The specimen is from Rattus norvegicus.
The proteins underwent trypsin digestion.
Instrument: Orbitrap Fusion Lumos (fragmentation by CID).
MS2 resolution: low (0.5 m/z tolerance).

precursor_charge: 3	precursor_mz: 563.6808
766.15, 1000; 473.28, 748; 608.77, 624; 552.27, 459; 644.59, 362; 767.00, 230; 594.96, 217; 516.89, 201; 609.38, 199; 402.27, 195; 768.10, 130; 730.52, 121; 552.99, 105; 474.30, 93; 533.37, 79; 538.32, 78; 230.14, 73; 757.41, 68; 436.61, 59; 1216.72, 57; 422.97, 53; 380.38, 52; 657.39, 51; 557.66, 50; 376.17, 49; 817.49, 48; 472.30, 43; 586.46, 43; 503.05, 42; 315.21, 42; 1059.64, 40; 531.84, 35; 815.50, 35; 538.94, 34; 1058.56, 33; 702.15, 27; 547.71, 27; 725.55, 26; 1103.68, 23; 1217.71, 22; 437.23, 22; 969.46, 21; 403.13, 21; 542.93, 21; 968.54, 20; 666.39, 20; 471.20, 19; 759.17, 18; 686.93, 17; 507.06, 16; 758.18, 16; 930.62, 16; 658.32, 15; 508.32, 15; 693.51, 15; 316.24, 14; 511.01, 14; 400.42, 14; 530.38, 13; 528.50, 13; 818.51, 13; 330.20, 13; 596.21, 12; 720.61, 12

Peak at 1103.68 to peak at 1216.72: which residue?
The separation is 113.04, consistent with leucine or isoleucine (L/I) at residue mass 113.08.

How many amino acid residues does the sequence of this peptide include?
Number of residues: 9.

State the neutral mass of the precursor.
It is 1688.021 Da, since (m/z − 1.00728) × 3 gives that value.

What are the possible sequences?
[+229.1629]-GDK[+229.1629]LC[+57.0215]AIPK[+229.1629]
Probability: 0.99
Close rivals: none

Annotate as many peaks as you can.
y2 (473.28); b7²⁺ (608.77); b6²⁺ (552.27); y7²⁺ (644.59); b5²⁺ (516.89); b2 (402.27); y2 13C (474.30); b7 (1216.72); b3²⁺ (380.38); y1 (376.17); y5 (817.49); y3 (586.46); y8²⁺ (702.15); b6 (1103.68); b7 13C (1217.71); b2 13C (403.13); y6 (930.62); y5 13C (818.51)

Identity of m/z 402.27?
The signal at m/z 402.27 is annotated b2: the first 2 residues (GD), charge 1+.

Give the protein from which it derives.
Albumin (Alb, P02770), residues 95 to 103.

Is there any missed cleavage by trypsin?
Yes; the enzyme missed 1, after K3.